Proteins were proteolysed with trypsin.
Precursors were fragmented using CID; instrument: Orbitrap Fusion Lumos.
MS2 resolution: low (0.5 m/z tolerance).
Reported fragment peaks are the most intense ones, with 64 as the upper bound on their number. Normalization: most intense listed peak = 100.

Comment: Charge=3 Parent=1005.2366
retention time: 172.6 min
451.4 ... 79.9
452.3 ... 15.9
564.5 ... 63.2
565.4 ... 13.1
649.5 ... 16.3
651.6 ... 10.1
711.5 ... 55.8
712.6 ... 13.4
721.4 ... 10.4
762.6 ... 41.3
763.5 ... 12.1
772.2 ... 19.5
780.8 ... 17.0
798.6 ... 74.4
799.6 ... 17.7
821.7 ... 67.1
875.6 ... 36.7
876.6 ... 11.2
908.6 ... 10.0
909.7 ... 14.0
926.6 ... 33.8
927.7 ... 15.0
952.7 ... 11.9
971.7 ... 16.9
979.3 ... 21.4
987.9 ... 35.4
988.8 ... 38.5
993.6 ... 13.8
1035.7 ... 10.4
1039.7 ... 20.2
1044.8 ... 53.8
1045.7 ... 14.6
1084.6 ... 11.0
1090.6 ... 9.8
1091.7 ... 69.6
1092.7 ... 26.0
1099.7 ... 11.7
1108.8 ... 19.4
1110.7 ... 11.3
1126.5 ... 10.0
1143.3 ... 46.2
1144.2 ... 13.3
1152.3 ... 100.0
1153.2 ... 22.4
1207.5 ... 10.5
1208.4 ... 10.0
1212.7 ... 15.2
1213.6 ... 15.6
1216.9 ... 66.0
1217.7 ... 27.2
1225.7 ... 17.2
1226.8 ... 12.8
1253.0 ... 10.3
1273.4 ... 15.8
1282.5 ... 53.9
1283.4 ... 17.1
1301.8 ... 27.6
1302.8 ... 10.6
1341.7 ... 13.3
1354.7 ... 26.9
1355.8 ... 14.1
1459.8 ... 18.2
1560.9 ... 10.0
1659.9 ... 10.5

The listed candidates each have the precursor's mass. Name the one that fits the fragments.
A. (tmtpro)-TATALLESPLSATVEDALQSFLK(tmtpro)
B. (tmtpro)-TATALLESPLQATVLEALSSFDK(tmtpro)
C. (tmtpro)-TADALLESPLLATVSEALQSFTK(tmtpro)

Choose A, (tmtpro)-TATALLESPLSATVEDALQSFLK(tmtpro). Matched ions (b and y): 18 for A, 7 for B and 1 for C.

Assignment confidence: 99%
Ion assignments: 451.4 (y1 +K(tmtpro)) | 564.5 (y2 +L) | 711.5 (y3 +F) | 798.6 (y4 +S) | 926.6 (y5 +Q) | 1039.7 (y6 +L) | 1110.7 (y7 +A) | 1354.7 (y9 +ED) | 1126.5 (y18++) | 649.5 (b4) | 762.6 (b5 +L) | 875.6 (b6 +L) | 1091.7 (b8 +ES) | 1301.8 (b10 +PL) | 651.6 (b10++) | 1459.8 (b12 +SA) | 1560.9 (b13 +T) | 1659.9 (b14 +V) | 952.7 (b16++ +ED) | 987.9 (b17++ +A) | 1044.8 (b18++ +L) | 1108.8 (b19++ +Q) | 1152.3 (b20++ +S) | 1282.5 (b22++ +FL) | 908.6 (y5-H2O) | 721.4 (b12-H2O++) | 772.2 (b13-H2O++) | 821.7 (b14-H2O++) | 979.3 (b17-H2O++) | 1035.7 (b18-H2O++) | 1099.7 (b19-H2O++) | 1143.3 (b20-H2O++) | 1216.9 (b21-H2O++) | 1273.4 (b22-H2O++) | 1225.7 (y8 or b21++) | 452.3 (y1 isotope) | 565.4 (y2 isotope) | 712.6 (y3 isotope) | 763.5 (b5 isotope) | 799.6 (y4 isotope) | 876.6 (b6 isotope) | 927.7 (y5 isotope) | 1092.7 (b8 isotope) | 1302.8 (b10 isotope) | 1355.8 (y9 isotope)